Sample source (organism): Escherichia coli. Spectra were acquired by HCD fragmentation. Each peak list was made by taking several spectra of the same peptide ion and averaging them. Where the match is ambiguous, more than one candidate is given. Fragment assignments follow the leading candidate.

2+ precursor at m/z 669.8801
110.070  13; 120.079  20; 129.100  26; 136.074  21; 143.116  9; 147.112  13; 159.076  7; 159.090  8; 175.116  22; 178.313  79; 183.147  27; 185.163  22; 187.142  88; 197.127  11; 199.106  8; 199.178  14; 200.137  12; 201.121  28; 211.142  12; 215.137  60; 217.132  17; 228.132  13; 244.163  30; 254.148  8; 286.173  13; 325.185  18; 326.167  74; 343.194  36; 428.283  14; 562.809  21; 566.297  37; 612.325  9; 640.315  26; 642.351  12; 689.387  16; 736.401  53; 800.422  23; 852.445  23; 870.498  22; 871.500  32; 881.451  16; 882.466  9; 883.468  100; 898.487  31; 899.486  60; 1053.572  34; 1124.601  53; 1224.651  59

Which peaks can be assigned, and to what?
147.112 [y1], 244.163 [y2], 566.297 [y5], 736.401 [y7], 883.468 [y8], 1053.572 [y10], 1124.601 [y11], 562.809 [y11^2], 215.137 [b2], 286.173 [b3], 343.194 [b4], 129.100 [y1-H2O], 197.127 [b2-H2O], 325.185 [b4-H2O], 642.351 [b7-H2O], 187.142 [a2], 228.132 [int. GIG], 110.070 [imm H], 120.079 [imm F]

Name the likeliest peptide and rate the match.
* TLAGIFGIGQHPK 99%